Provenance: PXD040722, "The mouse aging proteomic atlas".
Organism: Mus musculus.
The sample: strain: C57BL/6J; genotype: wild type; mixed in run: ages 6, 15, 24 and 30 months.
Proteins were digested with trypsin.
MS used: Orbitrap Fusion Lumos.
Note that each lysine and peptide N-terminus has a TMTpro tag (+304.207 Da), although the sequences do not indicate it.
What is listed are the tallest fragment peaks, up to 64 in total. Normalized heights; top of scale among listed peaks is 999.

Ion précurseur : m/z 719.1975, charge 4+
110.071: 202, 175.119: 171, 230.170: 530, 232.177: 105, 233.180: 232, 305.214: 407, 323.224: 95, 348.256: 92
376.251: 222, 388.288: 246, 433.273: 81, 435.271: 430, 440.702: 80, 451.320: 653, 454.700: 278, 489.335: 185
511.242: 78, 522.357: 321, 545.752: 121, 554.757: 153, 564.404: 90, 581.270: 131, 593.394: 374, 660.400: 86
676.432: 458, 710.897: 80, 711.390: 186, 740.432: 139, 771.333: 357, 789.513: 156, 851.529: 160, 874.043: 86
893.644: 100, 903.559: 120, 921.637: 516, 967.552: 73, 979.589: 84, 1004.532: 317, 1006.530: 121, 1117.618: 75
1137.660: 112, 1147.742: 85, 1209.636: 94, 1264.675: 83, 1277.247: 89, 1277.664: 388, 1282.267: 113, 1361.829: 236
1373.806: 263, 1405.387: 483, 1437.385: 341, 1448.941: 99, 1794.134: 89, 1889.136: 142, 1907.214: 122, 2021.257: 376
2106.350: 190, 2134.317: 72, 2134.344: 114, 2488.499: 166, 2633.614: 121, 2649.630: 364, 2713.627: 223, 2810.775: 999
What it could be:
  ALKPEVDKLNIM[Oxidation]AAK: 99%
Formula: C105[13C]28H229N23[15N]8O34S
Monoisotopic mass: 2872.7566 Da
Precursor mass error: +1.5 ppm
Intensity explained: 41%
Cleavages seen: 12 of 14
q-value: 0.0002
From protein: Catenin alpha-1 (Ctnna1, P26231)
Taxon: Mus musculus
Order taken from the database: P4-E5, V6-D7
Ion assignments: 305.214 -> intact tag | 348.256 -> a1+ | 376.251 -> b1+ | 451.320 -> y1+ | 489.335 -> b2+ | 522.357 -> y2+ | 593.394 -> y3+ | 676.432 -> y4-CH4SO+ | 740.432 -> y4+ | 789.513 -> y5-CH4SO+ | 893.644 -> a3+ | 903.559 -> y6-CH4SO+ | 921.637 -> b3+ | 967.552 -> y6+ | 1147.742 -> b5+ | 1361.829 -> b7+ | 1437.385 -> precursor++ | 1448.941 -> y8-CH4SO+ | 1794.134 -> b8+ | 1889.136 -> y12-CH4SO+ | 1907.214 -> b9+ | 2021.257 -> b10+ | 2106.350 -> a11+ | 2134.344 -> b11+